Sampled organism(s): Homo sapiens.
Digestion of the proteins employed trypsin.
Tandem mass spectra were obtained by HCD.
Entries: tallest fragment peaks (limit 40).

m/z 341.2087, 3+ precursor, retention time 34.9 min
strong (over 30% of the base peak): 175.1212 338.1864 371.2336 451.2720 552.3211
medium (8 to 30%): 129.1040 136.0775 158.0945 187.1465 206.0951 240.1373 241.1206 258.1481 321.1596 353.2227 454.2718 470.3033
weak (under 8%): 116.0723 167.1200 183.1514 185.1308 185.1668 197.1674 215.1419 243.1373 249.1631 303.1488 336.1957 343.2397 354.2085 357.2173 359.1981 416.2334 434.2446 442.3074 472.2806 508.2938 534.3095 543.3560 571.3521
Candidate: KELVTLYR
How sure: very high, 99%
Modified residues: none | Elemental formula: C47H80N12O13 | Calculated monoisotopic mass: 1020.5968 Da | Error: +7.3 ppm | Matched intensity: 85% | Cleavages seen: 6 of 7 | Protein match: Pleckstrin homology domain-containing family O member 2 (PLEKHO2, Q8TD55) | Position in protein: 479-486 | Taxon: Homo sapiens | Measured neutral mass: 1020.604 Da
Interpreted peaks:
136.0775: imm. Y
158.0945: y1-NH3
175.1212: y1
187.1465: int(TL-CO)
215.1419: int(TL)
240.1373: b2-H2O
241.1206: b2-NH3
243.1373: int(EL)
258.1481: b2
321.1596: y2-NH3
338.1864: y2
343.2397: a3
353.2227: b3-H2O
354.2085: b3-NH3
371.2336: b3
434.2446: y3-NH3
442.3074: a4
451.2720: y3
470.3033: b4
534.3095: y4-H2O
543.3560: a5
552.3211: y4
571.3521: b5